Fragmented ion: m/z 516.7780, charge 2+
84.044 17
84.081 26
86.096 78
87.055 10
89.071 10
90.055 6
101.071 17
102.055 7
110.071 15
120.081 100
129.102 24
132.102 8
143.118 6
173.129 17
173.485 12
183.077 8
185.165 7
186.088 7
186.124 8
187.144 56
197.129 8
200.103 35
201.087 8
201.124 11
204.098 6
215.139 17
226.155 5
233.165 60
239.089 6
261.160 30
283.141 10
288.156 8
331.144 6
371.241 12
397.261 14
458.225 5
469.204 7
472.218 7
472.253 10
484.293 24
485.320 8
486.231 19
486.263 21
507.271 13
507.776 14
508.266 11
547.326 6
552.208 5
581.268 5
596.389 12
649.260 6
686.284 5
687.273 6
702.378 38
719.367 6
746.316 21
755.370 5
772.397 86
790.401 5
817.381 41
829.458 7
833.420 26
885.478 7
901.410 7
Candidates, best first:
1. FLGKTPGQNA (98%)
PTMs: none; Calculated mass: 1031.5400 Da; Precursor error: +1.4 ppm; Matched intensity: 49%; Protein match: Eukaryotic translation initiation factor 4 gamma 2 (EIF4G2, P78344); Taxon: Homo sapiens; Measured neutral mass: 1031.541 Da; Order not shown by the fragments: G3-T5, P6-Q8
Fragment annotation:
- 120.081: F immonium
- 772.397: y8
- 86.096: L/I immonium
- 233.165: a2
- 261.160: b2
- 84.081: K-NH3 immonium
- 486.231: y5
- 84.044: Q-NH3 immonium
- 101.071: Q immonium
- 507.776: prec-H2O^2
- 508.266: prec-NH3^2
- 87.055: N immonium
- 283.141: PGQ internal
- 472.253: b9^2
- 186.124: GK internal
- 469.204: y5-NH3
- 885.478: y9
- 829.458: b8
- 186.088: y2-H2O
- 547.326: b5
- 90.055: y1
- 204.098: y2
- 755.370: y8-NH3

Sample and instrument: This one is from Homo sapiens. Sample conditions: run type: fraction series; strain: SK-N-MC expressing HLA-A*02:01; material: cells; health: Ewing sarcoma; treatment: interferon gamma; dose: 100 IU/mL; time: 24 h; extract: HLA class I peptides (bb7.2 immunoprecipitation); fraction: 1. Enzyme: none (no digestion step). Instrument: Orbitrap Fusion (fragmentation by HCD).